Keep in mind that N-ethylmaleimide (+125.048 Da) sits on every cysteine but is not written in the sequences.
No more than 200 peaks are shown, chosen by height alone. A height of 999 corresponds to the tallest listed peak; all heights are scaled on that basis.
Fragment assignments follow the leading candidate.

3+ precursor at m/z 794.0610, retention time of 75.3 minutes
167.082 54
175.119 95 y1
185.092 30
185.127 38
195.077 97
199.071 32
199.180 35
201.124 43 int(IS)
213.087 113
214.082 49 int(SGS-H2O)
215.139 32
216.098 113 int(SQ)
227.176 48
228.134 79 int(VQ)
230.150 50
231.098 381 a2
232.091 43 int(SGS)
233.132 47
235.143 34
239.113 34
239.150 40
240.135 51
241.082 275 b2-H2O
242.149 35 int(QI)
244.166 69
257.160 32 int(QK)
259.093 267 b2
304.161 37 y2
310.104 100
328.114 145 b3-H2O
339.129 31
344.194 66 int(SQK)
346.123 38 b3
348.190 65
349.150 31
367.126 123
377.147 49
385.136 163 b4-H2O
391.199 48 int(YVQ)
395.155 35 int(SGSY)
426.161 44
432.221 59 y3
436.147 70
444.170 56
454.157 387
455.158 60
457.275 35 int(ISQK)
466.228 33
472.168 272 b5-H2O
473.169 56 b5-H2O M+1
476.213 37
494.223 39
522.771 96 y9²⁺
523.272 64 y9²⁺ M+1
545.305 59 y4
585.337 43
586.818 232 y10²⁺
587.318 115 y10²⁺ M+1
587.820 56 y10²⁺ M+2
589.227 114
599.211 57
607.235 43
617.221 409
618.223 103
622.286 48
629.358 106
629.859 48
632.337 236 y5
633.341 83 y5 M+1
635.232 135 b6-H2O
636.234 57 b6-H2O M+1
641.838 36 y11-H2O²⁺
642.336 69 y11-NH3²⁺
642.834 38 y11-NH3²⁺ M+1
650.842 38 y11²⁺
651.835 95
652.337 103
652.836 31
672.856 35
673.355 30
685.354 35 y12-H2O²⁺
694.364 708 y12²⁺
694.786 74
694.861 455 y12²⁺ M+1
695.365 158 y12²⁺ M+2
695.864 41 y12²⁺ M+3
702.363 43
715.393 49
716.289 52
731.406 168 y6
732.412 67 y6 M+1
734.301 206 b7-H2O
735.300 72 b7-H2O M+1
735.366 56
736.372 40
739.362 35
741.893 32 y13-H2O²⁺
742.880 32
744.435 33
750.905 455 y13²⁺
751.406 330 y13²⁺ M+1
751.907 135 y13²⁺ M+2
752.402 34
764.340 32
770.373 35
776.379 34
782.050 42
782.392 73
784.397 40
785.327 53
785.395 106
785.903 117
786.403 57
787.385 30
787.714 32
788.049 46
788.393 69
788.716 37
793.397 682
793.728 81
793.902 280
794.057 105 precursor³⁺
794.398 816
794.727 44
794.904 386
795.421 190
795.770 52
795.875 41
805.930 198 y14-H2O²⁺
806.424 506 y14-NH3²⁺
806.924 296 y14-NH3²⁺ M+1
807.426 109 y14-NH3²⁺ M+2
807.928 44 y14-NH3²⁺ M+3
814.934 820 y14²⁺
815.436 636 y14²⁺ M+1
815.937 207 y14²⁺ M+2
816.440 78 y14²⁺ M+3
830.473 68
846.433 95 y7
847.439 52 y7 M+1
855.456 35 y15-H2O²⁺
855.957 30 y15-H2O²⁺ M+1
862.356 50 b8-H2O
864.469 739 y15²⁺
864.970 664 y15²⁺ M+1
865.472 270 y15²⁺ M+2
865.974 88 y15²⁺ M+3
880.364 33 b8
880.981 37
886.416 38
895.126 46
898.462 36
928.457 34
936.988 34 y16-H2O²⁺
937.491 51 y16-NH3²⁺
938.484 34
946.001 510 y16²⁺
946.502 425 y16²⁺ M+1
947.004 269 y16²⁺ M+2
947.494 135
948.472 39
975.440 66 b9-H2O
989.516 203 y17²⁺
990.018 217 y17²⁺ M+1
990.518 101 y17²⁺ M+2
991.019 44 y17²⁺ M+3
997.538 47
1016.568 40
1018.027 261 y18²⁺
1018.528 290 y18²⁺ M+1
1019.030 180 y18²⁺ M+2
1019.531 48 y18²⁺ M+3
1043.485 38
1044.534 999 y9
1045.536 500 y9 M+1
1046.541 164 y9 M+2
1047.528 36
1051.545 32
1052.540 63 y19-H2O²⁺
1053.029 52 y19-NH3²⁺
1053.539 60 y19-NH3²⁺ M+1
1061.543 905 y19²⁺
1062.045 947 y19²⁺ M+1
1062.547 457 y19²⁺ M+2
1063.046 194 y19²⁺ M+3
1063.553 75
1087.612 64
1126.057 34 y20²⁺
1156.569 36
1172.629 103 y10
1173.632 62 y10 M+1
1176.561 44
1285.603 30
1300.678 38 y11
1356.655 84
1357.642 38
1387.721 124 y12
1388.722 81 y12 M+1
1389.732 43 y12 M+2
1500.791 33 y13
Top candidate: EESGSYVQISQKPTDVSLQER [0.99]
PTMs: none; Formula: C100H162N28O39; Theoretical neutral mass: 2379.1554 Da; Measured neutral mass: 2379.161 Da; Order not fixed by the main ion series: P13-T14

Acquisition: The sample derives from Drosophila melanogaster. Sample conditions: strain: S2R+; material: cells; silac mix: Hakai knockdown (heavy) vs lacZ control knockdown (light), forward. The peptides come from proteins digested with trypsin. Instrument: Q Exactive Plus, HCD.